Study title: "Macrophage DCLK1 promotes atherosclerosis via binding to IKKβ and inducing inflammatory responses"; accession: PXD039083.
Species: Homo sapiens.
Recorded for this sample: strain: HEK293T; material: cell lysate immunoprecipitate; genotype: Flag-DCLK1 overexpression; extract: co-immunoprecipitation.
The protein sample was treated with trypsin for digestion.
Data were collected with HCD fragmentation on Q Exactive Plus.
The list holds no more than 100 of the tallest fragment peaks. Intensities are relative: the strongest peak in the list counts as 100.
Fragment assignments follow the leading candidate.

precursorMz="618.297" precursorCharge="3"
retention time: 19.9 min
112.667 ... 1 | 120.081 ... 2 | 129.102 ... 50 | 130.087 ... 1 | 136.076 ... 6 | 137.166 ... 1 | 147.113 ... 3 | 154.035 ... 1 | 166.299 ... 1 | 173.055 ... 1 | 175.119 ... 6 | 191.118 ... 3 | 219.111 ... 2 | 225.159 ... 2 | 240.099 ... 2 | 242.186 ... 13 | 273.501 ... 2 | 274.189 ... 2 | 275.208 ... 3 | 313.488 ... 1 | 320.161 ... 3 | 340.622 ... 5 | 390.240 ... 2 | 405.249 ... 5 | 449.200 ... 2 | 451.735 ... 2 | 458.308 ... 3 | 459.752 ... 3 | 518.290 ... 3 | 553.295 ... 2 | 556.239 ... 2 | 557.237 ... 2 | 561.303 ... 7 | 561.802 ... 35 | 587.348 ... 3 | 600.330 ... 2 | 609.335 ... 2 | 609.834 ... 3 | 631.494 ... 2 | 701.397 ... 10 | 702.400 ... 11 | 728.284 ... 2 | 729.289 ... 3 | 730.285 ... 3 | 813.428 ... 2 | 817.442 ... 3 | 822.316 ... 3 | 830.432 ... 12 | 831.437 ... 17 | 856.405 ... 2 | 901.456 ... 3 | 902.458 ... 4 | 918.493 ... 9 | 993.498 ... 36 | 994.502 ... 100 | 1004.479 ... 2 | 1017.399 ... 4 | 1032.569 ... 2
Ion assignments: 147.113 [y1 +K]; 275.208 [y2 +K]; 390.240 [y3 +D]; 518.290 [y4 +Q]; 817.442 [y7 +DAI]; 918.493 [y8 +T]; 459.752 [y8++]; 822.316 [b7]; 129.102 [y1-H2O]; 130.087 [y1-NH3]; 901.456 [y8-NH3]; 240.099 [b2-NH3]
Suggested sequence: QQEM(ox)M(ox)AALTDAIQDKK
Confidence: 90%
Runners-up: nothing close
Mods: oxidation on M4 and oxidation on M5 | Calculated mass: 1851.8706 Da | Intensity explained: 20% | Cleavages seen: 7 of 15 | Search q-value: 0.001 | Source protein: Stalled ribosome sensor GCN1 (GCN1, Q92616) | Residues: 1415-1430 | Protein's organism: Homo sapiens | Stretches of unproven order: Q1-A7, D10-I12